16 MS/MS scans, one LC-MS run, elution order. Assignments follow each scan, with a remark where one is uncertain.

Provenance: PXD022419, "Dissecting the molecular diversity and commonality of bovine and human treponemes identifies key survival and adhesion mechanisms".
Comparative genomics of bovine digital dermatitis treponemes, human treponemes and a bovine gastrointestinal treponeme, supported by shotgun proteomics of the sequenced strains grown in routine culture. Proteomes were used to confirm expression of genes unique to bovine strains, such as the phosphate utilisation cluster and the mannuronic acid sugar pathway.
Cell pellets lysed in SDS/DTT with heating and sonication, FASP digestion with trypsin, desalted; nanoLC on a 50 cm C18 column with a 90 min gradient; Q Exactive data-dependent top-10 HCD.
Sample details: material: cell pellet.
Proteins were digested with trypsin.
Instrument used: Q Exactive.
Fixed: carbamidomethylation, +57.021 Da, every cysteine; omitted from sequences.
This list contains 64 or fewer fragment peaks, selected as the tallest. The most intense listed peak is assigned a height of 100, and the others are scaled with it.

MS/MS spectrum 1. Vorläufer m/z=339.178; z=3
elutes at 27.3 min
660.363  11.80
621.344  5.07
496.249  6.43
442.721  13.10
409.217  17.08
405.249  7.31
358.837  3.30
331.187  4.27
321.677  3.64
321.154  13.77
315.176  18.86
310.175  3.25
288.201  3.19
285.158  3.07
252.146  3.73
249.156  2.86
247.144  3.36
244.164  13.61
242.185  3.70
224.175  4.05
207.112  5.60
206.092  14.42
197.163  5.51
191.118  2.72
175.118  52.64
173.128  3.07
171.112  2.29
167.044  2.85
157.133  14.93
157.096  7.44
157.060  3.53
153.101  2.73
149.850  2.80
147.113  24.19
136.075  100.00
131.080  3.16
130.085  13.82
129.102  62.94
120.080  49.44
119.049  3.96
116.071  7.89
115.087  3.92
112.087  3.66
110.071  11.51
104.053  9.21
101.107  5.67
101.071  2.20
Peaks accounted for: 101.107 a1 | 112.087 R-NH3 immonium | 136.075 Y immonium | 175.118 y1 | 224.175 b2-H2O | 242.185 b2 | 321.154 y2-NH3 | 405.249 b3 | 409.217 y3 | 496.249 y4
Proposed peptide: KLYDSAYR (very strong, 98%)
Explained intensity: 38%
Backbone bonds with an ion: 5 of 7
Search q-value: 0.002
Order not fixed by the main ion series: K1-L2, A6-Y7

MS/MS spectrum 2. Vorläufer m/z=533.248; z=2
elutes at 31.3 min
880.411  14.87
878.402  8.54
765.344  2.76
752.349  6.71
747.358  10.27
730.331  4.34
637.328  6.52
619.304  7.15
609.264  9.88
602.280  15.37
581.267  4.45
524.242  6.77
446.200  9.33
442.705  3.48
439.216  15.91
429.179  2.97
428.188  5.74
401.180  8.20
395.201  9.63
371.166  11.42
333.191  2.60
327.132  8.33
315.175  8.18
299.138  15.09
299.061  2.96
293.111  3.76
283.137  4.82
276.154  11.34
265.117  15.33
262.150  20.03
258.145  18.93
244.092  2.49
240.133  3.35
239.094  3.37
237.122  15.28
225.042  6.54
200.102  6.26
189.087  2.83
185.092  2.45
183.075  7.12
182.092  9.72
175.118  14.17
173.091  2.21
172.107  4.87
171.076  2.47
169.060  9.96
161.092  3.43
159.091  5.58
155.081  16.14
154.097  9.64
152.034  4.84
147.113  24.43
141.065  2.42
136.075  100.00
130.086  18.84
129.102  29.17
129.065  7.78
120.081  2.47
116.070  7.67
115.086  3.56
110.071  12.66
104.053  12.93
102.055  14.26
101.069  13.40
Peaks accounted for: 101.069 a1 | 102.055 E immonium | 129.102 y1-H2O | 130.086 y1-NH3 | 136.075 Y immonium | 147.113 y1 | 155.081 int AT-H2O | 172.107 a2 | 173.091 int AT | 182.092 b2-H2O | 183.075 b2-NH3 | 200.102 b2 | 237.122 int TY-CO | 258.145 y2-H2O | 265.117 int TY | 276.154 y2 | 283.137 b3-H2O | 293.111 int YE | 299.138 int YY-CO | 327.132 int YY | 439.216 y3 | 446.200 b4-H2O | 524.242 p-H2O^2 | 602.280 y4 | 609.264 b5-H2O | 765.344 y5
Proposed peptide: QATYYYEK (very strong, 99%)
Explained intensity: 61%
Backbone bonds with an ion: 6 of 7
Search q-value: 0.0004
Order not fixed by the main ion series: Q1-A2

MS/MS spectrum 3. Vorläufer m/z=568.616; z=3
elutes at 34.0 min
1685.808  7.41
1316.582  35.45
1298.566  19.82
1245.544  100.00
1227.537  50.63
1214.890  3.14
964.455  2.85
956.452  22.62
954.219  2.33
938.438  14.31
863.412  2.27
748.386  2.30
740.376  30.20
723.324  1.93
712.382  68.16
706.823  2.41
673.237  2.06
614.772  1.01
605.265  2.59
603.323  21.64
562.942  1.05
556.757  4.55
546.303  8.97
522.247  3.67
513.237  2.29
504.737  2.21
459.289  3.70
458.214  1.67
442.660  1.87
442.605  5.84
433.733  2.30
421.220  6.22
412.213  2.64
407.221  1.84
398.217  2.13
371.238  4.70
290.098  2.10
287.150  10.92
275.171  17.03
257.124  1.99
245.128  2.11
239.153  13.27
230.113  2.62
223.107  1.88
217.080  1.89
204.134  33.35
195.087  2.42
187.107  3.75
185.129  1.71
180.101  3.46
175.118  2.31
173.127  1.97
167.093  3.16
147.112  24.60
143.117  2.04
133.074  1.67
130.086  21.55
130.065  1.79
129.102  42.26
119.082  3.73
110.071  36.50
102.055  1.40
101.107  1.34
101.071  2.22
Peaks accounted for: 101.107 K immonium | 102.055 E immonium | 110.071 H immonium | 129.102 y1-H2O | 130.086 y1-NH3 | 147.112 y1 | 167.093 int GH-CO | 185.129 int AL | 187.107 y2-NH3 | 195.087 int GH | 204.134 y2 | 217.080 int TD | 275.171 y3 | 287.150 b2-NH3 | 290.098 int DSS | 412.213 b7-H2O^2 | 421.220 b7^2 | 459.289 y5 | 513.237 b9-H2O^2 | 522.247 b9^2 | 546.303 b4 | 556.757 b10-H2O^2 | 562.942 p-NH3^3 | 603.323 b5 | 706.823 b13-NH3^2 | 712.382 a6 | 740.376 b6 | 748.386 y8 | 863.412 y9 | 938.438 b8-H2O | 956.452 b8 | 964.455 y10 | 1227.537 b11-H2O | 1245.544 b11 | 1298.566 b12-H2O | 1316.582 b12
Proposed peptide: FRIEGHTDSSDALAGK (very strong, 99%)
Explained intensity: 88%
Backbone bonds with an ion: 11 of 15
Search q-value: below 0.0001
Order not fixed by the main ion series: F1-E4, S10-D11

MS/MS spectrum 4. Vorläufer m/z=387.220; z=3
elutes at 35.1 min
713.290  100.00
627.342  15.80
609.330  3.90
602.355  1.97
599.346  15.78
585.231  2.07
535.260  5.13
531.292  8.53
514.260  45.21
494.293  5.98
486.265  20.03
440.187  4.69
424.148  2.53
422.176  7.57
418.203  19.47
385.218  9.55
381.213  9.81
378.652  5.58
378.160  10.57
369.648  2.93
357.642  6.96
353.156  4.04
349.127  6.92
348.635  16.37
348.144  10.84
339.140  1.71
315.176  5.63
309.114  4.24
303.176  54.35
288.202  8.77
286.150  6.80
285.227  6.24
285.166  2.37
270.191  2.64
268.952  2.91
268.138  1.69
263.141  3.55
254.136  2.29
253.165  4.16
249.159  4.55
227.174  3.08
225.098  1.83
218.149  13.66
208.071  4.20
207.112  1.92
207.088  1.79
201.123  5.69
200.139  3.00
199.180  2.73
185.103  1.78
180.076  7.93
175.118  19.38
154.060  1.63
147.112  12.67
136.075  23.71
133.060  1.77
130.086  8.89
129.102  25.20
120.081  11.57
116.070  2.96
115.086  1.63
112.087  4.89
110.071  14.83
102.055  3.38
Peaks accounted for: 110.071 H immonium | 129.102 y1-H2O | 130.086 y1-NH3 | 136.075 Y immonium | 147.112 y1 | 200.139 y2-H2O | 201.123 y2-NH3 | 218.149 y2 | 268.138 b5-H2O^2 | 353.156 b3 | 381.213 y3 | 422.176 b4-H2O | 440.187 b4 | 494.293 y4 | 535.260 b5-H2O
Proposed peptide: TNHSIILYAK (very strong, 99%)
Explained intensity: 23%
Backbone bonds with an ion: 6 of 9
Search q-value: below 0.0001
Order not fixed by the main ion series: T1-H3
Probably mixed in: LRDELLDQR (3+, m/z 386.55): 175.118 y1 | 270.191 b2 | 303.176 y2 | 385.218 b3 | 418.203 y3 | 514.260 b4 | 627.342 b5

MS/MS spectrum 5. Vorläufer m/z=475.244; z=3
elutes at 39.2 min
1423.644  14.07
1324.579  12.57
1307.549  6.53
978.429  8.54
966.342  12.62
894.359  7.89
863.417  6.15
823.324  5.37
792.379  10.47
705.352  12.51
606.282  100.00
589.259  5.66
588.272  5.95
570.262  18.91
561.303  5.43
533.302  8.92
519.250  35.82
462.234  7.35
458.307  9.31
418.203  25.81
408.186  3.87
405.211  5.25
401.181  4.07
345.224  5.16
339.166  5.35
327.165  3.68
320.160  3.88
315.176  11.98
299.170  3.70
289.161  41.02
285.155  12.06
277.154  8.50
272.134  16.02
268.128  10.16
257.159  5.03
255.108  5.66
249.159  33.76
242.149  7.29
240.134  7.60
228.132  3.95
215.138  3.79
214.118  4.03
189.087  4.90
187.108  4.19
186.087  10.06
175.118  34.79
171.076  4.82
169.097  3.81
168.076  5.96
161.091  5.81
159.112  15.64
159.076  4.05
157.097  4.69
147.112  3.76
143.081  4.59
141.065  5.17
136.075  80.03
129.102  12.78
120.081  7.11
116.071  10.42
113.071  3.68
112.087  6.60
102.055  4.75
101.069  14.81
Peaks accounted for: 102.055 E immonium | 112.087 R-NH3 immonium | 129.102 int GV-CO | 136.075 Y immonium | 141.065 int AS-H2O | 157.097 int GV | 159.076 int AS | 159.112 int SV-CO | 161.091 int ST-CO | 169.097 int SV-H2O | 171.076 int ST-H2O | 175.118 y1 | 186.087 int QG | 187.108 int SV | 189.087 int ST | 228.132 int GVA | 242.149 int LQ | 249.159 a2 | 272.134 y2-NH3 | 277.154 b2 | 285.155 int QGV | 289.161 y2 | 299.170 int LQG | 401.181 y3-NH3 | 405.211 b3 | 418.203 y3 | 462.234 b4 | 519.250 y4 | 561.303 b5 | 588.272 y5-H2O | 589.259 y5-NH3 | 606.282 y5 | 705.352 y6 | 792.379 y7 | 863.417 y8
Proposed peptide: YLQGVASVSTENR (very strong, 99%)
Explained intensity: 71%
Backbone bonds with an ion: 11 of 12
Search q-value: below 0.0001
Order not fixed by the main ion series: Y1-L2

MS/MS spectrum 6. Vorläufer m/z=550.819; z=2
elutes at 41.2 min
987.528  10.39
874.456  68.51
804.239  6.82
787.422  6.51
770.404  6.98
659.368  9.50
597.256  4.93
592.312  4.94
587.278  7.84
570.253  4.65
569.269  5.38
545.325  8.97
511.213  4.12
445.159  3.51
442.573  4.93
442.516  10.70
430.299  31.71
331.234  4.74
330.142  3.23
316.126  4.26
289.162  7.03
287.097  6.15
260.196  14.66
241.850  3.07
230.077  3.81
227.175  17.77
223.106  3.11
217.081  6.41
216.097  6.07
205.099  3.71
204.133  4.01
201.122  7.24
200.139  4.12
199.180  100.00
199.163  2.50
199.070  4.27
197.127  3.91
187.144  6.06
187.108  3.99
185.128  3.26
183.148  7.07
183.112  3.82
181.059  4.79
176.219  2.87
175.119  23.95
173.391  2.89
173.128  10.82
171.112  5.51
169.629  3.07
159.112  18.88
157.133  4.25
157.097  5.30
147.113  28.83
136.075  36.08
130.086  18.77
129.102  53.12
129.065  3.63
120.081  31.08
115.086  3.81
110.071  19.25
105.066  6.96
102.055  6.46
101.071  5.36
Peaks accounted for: 101.071 Q immonium | 129.102 y1-H2O | 130.086 y1-NH3 | 147.113 y1 | 171.112 int GL | 173.128 int LS-CO | 183.112 int LS-H2O | 199.180 a2 | 201.122 int LS | 216.097 int SQ | 227.175 b2 | 230.077 int ND | 260.196 y2 | 287.097 int NDG | 430.299 y4 | 545.325 y5 | 659.368 y6 | 770.404 y7-NH3 | 787.422 y7 | 874.456 y8 | 987.528 y9
Proposed peptide: ILSQNDGLIK (very strong, 99%)
Explained intensity: 58%
Backbone bonds with an ion: 8 of 9
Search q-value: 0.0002
Order not fixed by the main ion series: G7-L8

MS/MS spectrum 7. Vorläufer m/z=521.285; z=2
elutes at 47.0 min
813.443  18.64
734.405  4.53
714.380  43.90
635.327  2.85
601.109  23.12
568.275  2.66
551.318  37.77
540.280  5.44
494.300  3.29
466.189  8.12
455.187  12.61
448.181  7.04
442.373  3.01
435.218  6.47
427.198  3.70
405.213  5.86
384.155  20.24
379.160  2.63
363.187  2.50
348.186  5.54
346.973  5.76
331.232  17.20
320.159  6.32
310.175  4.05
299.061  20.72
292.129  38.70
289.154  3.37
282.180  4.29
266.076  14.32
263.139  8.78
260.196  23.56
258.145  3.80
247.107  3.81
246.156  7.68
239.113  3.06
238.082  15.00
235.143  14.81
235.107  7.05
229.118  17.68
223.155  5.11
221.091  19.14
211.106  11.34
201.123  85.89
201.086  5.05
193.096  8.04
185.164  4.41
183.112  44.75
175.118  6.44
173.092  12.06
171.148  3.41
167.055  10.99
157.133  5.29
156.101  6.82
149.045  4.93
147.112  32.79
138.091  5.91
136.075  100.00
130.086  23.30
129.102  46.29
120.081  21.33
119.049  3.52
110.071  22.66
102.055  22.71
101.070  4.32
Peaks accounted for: 102.055 a1 | 129.102 y1-H2O | 130.086 y1-NH3 | 136.075 Y immonium | 147.112 y1 | 193.096 int YG-CO | 201.123 a2 | 211.106 b2-H2O | 221.091 int YG | 229.118 b2 | 235.107 int YA | 235.143 int VY-CO | 260.196 y2 | 263.139 int VY | 292.129 int GYA | 310.175 b3-H2O | 320.159 int VYG | 331.232 y3 | 384.155 int YGY | 405.213 int GYAL | 455.187 int YGYA | 494.300 y4 | 551.318 y5 | 714.380 y6 | 813.443 y7
Proposed peptide: EVVYGYALK (very strong, 99%)
Explained intensity: 66%
Backbone bonds with an ion: 7 of 8
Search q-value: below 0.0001
Order not fixed by the main ion series: E1-V2

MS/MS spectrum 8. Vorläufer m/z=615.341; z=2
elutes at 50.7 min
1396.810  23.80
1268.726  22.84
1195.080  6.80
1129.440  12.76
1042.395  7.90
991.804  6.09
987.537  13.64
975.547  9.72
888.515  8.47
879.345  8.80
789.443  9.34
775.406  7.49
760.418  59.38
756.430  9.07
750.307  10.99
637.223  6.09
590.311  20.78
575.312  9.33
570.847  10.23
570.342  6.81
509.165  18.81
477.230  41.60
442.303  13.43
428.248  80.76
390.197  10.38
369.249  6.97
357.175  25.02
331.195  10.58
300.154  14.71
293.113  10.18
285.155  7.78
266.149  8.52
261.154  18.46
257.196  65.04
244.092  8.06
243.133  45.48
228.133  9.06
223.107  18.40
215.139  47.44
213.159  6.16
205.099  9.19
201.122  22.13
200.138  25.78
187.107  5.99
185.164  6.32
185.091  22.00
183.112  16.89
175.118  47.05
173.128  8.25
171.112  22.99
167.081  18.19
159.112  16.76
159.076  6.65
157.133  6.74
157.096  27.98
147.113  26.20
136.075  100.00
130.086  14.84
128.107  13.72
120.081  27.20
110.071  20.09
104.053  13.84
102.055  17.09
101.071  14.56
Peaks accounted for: 102.055 E immonium | 130.086 y1-NH3 | 147.113 y1 | 215.139 a2 | 243.133 b2 | 244.092 int GGE | 285.155 int NIG | 357.175 b3 | 390.197 y4 | 428.248 y9-H2O^2 | 477.230 y5 | 590.311 y6 | 760.418 y8 | 987.537 y10
Proposed peptide: LENIGLLSGGEK (very strong, 99%)
Explained intensity: 34%
Backbone bonds with an ion: 7 of 11
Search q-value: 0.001
Order not fixed by the main ion series: L1-E2, G5-L6, G9-E11

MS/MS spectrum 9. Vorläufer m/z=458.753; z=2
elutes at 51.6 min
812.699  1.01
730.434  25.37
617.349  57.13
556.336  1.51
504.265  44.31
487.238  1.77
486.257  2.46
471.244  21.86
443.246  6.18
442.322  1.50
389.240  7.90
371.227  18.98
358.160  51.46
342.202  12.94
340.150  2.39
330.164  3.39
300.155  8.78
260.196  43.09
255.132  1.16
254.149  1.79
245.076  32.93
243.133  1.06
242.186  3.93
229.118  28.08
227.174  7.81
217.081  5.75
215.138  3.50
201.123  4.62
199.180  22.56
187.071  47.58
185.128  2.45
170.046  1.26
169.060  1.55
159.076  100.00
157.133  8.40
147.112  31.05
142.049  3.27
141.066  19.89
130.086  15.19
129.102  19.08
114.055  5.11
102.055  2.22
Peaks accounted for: 102.055 E immonium | 129.102 y1-H2O | 130.086 y1-NH3 | 147.112 y1 | 157.133 int AL-CO | 159.076 a2 | 169.060 b2-H2O | 185.128 int AL | 187.071 b2 | 199.180 int LI-CO | 201.123 int ID-CO | 215.138 int EI-CO | 217.081 int DE-CO | 227.174 int LI | 229.118 int ID | 242.186 y2-H2O | 243.133 int EI | 245.076 int DE | 260.196 y2 | 300.155 b3 | 340.150 int IDE-H2O | 342.202 int LID | 358.160 int IDE | 371.227 y3-H2O | 389.240 y3 | 471.244 int LIDE | 486.257 y4-H2O | 487.238 y4-NH3 | 504.265 y4 | 617.349 y5 | 730.434 y6
Proposed peptide: DALIDEIK (very strong, 99%)
Explained intensity: 93%
Backbone bonds with an ion: 6 of 7
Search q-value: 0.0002
Order not fixed by the main ion series: D1-A2

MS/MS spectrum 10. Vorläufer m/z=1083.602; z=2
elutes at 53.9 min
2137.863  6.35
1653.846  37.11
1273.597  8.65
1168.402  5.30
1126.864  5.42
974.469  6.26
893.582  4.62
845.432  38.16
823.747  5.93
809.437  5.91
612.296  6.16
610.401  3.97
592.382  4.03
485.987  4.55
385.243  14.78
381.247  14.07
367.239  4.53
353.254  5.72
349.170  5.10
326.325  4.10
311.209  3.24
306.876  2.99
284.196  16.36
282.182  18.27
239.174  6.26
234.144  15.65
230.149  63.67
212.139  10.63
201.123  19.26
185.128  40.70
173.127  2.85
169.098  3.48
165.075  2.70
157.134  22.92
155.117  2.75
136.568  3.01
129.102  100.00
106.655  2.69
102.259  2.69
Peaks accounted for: 129.102 y1-H2O | 157.134 a2 | 169.098 int PA | 173.127 int VT-CO | 185.128 b2 | 201.123 int VT | 212.139 int TK-H2O | 230.149 int TK | 234.144 y2 | 282.182 int PAL | 284.196 b3 | 349.170 y3 | 381.247 int PALV | 385.243 b4 | 592.382 b6-H2O | 612.296 int PTANLD | 845.432 y8 | 893.582 b9 | 974.469 y9 | 1653.846 y16
Proposed peptide: ALVTKPALVLADEPTANLDSK (very strong, 99%)
Explained intensity: 84%
Backbone bonds with an ion: 9 of 20
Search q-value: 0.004
Order not fixed by the main ion series: A1-L2, P6-V9, L10-D12, P14-L18, S20-K21

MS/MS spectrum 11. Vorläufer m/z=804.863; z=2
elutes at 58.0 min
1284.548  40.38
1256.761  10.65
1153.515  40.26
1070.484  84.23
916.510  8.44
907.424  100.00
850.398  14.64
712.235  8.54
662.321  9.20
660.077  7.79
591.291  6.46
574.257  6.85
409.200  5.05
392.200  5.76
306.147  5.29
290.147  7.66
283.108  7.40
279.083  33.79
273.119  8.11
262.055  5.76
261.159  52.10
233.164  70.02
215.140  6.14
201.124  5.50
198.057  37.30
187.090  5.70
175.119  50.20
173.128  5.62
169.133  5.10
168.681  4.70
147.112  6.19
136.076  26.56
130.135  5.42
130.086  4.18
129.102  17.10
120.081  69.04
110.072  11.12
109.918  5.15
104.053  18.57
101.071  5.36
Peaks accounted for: 104.053 M immonium | 120.081 F immonium | 136.076 Y immonium | 175.119 y1 | 233.164 a2 | 261.159 b2 | 273.119 y2-NH3 | 279.083 int MM[+15.9949] | 290.147 y2 | 392.200 b3 | 574.257 y5-NH3 | 591.291 y5 | 662.321 y6 | 850.398 y8 | 907.424 y9 | 1070.484 y10
Proposed peptide: FIMM[+15.9949]YGSTAMGIDR (very strong, 98%)
Explained intensity: 68%
Backbone bonds with an ion: 9 of 13
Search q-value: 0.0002
Order not fixed by the main ion series: F1-I2, S7-T8, M10-I12

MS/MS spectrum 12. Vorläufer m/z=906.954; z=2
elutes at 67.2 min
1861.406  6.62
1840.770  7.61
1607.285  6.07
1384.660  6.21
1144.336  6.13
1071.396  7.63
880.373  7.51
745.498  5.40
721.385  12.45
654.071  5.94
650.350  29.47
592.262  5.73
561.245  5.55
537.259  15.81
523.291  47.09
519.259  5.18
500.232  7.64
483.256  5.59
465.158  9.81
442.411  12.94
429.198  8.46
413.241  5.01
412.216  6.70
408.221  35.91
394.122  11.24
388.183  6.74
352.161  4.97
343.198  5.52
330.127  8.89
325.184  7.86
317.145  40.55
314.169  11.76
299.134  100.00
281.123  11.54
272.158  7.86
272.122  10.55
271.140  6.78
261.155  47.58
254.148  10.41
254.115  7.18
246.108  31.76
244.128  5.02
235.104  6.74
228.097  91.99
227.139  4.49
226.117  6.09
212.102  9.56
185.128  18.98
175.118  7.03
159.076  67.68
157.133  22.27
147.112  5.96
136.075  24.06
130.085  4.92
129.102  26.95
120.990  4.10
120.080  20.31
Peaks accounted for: 120.080 F immonium | 129.102 y1-H2O | 130.085 y1-NH3 | 136.075 Y immonium | 147.112 y1 | 157.133 int AI-CO | 159.076 b2 | 185.128 int AI | 228.097 b3-H2O | 244.128 y2-NH3 | 246.108 b3 | 254.148 int SAI-H2O | 261.155 y2 | 272.158 int SAI | 299.134 b4-H2O | 314.169 int DVV | 317.145 b4 | 330.127 int DDV | 343.198 int ASAI | 394.122 int YDD | 408.221 y3 | 412.216 b5-H2O | 413.241 int VALE | 429.198 int DDVV | 465.158 int AYDD | 483.256 b6-H2O | 519.259 y4-H2O | 650.350 y5 | 721.385 y6
Proposed peptide: SASAIAYDDVVALEFNK (very strong, 99%)
Explained intensity: 73%
Backbone bonds with an ion: 8 of 16
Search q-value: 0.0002
Order not fixed by the main ion series: S1-A2, I5-V11, L13-E14

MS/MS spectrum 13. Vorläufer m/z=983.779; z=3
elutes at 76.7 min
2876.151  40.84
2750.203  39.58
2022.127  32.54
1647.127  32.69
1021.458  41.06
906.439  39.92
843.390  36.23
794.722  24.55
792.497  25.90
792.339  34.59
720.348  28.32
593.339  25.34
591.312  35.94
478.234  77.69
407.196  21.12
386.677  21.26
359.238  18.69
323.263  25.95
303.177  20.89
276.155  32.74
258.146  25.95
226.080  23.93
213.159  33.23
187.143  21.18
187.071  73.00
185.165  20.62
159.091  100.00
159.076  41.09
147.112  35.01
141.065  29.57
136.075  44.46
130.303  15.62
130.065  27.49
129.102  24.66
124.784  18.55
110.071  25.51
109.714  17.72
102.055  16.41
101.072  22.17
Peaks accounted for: 101.072 Q immonium | 102.055 E immonium | 110.071 H immonium | 129.102 y1-H2O | 136.075 Y immonium | 147.112 y1 | 159.076 a2 | 159.091 W immonium | 187.071 b2 | 258.146 y2-H2O | 276.155 y2 | 407.196 y3 | 478.234 y4 | 591.312 y5 | 720.348 y6 | 906.439 y7 | 1021.458 y8
Proposed peptide: ADEELDNIHSLYVDQWDWELAMEK (strong, 90%)
Explained intensity: 54%
Backbone bonds with an ion: 9 of 23
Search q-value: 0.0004
Order not fixed by the main ion series: A1-D2, E3-W16

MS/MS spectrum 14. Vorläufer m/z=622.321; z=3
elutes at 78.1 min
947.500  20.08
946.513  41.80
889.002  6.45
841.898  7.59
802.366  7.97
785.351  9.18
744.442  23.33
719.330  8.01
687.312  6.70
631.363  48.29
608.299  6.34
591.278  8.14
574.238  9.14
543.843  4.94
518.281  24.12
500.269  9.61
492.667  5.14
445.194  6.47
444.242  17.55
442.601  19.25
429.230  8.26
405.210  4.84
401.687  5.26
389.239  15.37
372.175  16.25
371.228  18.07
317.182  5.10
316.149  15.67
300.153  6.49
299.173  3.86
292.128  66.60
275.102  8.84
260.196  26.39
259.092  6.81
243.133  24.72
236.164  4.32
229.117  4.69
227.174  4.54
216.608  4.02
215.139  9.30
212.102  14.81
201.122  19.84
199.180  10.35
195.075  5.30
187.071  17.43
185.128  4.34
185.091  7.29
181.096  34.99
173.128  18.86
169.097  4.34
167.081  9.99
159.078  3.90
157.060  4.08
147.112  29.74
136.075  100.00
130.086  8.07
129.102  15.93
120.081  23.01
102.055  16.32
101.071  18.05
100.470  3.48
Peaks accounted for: 101.071 Q immonium | 102.055 E immonium | 129.102 y1-H2O | 130.086 y1-NH3 | 136.075 Y immonium | 147.112 y1 | 159.078 int GE-CO | 173.128 int TV-CO | 187.071 int GE | 199.180 int II-CO | 201.122 int TV | 215.139 int IE-CO | 227.174 int II | 229.117 int DI | 243.133 int IE | 259.092 int EE | 260.196 y2 | 275.102 b2-NH3 | 292.128 b2 | 299.173 int QLG | 300.153 int LGE | 316.149 int SDI | 371.228 y3-H2O | 372.175 int IEE | 389.239 y3 | 405.210 b3 | 429.230 int SDII | 500.269 y4-H2O | 518.281 y4 | 591.278 b5 | 631.363 y5 | 719.330 b6 | 744.442 y6 | 802.366 b7-H2O | 946.513 y8
Proposed peptide: YQLGEQTVSDIIEELK (very strong, 99%)
Explained intensity: 73%
Backbone bonds with an ion: 11 of 15
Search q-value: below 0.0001
Order not fixed by the main ion series: Y1-Q2, G4-E5, T7-V8, S9-D10

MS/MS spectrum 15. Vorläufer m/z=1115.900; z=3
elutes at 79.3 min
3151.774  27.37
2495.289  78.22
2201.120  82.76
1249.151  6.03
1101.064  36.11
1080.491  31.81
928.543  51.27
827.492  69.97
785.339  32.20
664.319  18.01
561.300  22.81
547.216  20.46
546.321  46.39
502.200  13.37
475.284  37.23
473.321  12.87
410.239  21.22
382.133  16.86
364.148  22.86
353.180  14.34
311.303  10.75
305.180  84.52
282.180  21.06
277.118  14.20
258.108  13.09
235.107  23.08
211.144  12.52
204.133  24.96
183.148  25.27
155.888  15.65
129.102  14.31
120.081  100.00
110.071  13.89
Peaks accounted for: 120.081 F immonium | 129.102 y1-H2O | 183.148 int PL-CO | 204.133 y2 | 211.144 int PL | 235.107 int SF | 277.118 int FE | 282.180 int PLA | 305.180 y3 | 353.180 int PPAS | 364.148 int SFE | 410.239 int PLAAG | 475.284 y5 | 546.321 y6 | 561.300 int PPTPPA | 827.492 y9 | 928.543 y10 | 1101.064 y22^2 | 2201.120 y22
Proposed peptide: VSFESNSVPPTPPASGPYDFVEITPLAAGITGK (weak, 60%)

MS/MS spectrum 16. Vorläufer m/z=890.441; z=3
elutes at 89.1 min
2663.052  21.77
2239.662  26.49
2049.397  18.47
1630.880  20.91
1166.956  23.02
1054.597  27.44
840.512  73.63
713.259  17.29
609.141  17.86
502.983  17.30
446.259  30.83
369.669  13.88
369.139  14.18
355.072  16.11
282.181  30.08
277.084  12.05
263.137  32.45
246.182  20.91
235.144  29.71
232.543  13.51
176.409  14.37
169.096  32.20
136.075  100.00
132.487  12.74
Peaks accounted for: 136.075 Y immonium | 169.096 int PA | 235.144 a2 | 246.182 y2 | 263.137 b2 | 277.084 int EM[+15.9949] | 282.181 int PAI | 446.259 y4 | 840.512 y8 | 1054.597 y10
Proposed peptide: VYEEQISM[+15.9949]MEM[+15.9949]VLDVPAIIAEVK (very weak, 20%); or VYEEQISMM[+15.9949]EM[+15.9949]VLDVPAIIAEVK (very weak, 20%); or VYEEQISM[+15.9949]M[+15.9949]EMVLDVPAIIAEVK (very weak, 15%)